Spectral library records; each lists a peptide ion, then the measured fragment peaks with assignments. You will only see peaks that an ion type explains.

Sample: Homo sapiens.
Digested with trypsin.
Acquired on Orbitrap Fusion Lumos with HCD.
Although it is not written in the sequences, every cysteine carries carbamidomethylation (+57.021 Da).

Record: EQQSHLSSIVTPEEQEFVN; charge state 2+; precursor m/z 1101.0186
* [120.081, 204] F immonium
* [133.061, 181] y_1
* [232.129, 171] y_2
* [240.098, 276] b_2-H2O
* [241.081, 105] b_2-NH3
* [258.108, 280] b_2
* [328.150, 92] int TPE
* [356.144, 533] int PEE
* [369.139, 232] b_3-NH3
* [379.197, 97] y_3
* [405.177, 169] int QEF
* [484.203, 608] int PEEQ
* [592.248, 165] b_5-H2O
* [610.258, 280] b_5
* [613.246, 901] int PEEQE
* [695.346, 134] a_6
* [705.330, 174] b_6-H2O
* [723.341, 517] b_6
* [760.315, 463] int PEEQEF
* [792.365, 162] b_7-H2O
* [810.375, 266] b_7
* [879.394, 303] b_8-H2O
* [897.404, 226] b_8
* [991.438, 300] y_8
* [992.474, 657] b_9-H2O
* [1010.492, 364] b_9
* [1091.548, 245] b_10-H2O
* [1092.558, 304] b_10-H2O M+1
* [1109.558, 851] b_10
* [1110.561, 999] b_10 M+1
* [1192.596, 695] b_11-H2O
* [1210.607, 725] b_11
* [1211.609, 967] b_11 M+1
Match probability: 0.99

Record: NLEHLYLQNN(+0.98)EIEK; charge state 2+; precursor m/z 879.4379
* [110.071, 491] H immonium
* [129.102, 354] y_1-H2O
* [130.086, 205] y_1-NH3
* [136.076, 139] Y immonium
* [147.113, 421] y_1
* [200.139, 421] a_2
* [223.155, 129] int HL-CO
* [228.134, 334] b_2
* [243.133, 126] int LE
* [249.098, 110] int EH-H2O
* [251.150, 234] int HL
* [258.144, 435] y_2-H2O
* [267.108, 281] int EH
* [276.155, 386] y_2
* [357.176, 182] b_3
* [362.182, 111] int LEH-H2O
* [380.193, 274] int LEH
* [389.239, 344] y_3
* [414.212, 97] int HLY
* [466.239, 257] a_4
* [477.209, 167] b_4-NH3
* [494.236, 888] b_4
* [500.271, 175] y_4-H2O
* [518.282, 691] y_4
* [579.326, 339] a_5
* [590.293, 129] b_5-NH3
* [607.319, 854] b_5
* [633.310, 425] y_5
* [701.355, 317] y_11++
* [742.386, 101] a_6
* [747.352, 392] y_6
* [770.385, 578] b_6
* [857.402, 180] y_7-H2O
* [858.385, 326] y_7-NH3
* [870.436, 97] prec-H2O++
* [870.932, 289] prec-NH3++
* [875.412, 235] y_7
* [883.469, 317] b_7
* [988.494, 537] y_8
* [1011.529, 223] b_8
* [1125.575, 131] b_9
* [1134.533, 112] y_9-NH3
* [1151.557, 999] y_9
* [1240.598, 167] b_10
* [1264.640, 523] y_10
* [1369.639, 235] b_11
* [1401.702, 261] y_11
Match probability: 0.99